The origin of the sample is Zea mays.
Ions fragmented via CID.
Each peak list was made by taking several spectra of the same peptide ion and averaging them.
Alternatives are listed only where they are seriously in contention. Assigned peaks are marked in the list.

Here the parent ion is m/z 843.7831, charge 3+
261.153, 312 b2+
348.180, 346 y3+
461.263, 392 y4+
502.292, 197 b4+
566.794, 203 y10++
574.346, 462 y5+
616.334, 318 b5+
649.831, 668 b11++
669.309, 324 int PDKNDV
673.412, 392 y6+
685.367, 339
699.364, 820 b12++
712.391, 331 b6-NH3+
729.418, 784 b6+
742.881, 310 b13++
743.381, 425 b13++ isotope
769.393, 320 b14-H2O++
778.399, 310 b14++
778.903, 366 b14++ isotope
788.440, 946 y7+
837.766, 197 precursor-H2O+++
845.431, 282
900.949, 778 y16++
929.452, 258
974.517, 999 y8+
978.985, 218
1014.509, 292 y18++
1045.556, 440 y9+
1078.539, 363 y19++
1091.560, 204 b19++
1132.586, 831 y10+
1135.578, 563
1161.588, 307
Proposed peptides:
#1 FLLQNLPDKNDVSAWDVLLSNK [99%]
Calculated mass: 2528.3275 Da
Bond coverage: 14 of 21
Order taken from the database: F1-L2, P7-D11, S20-K22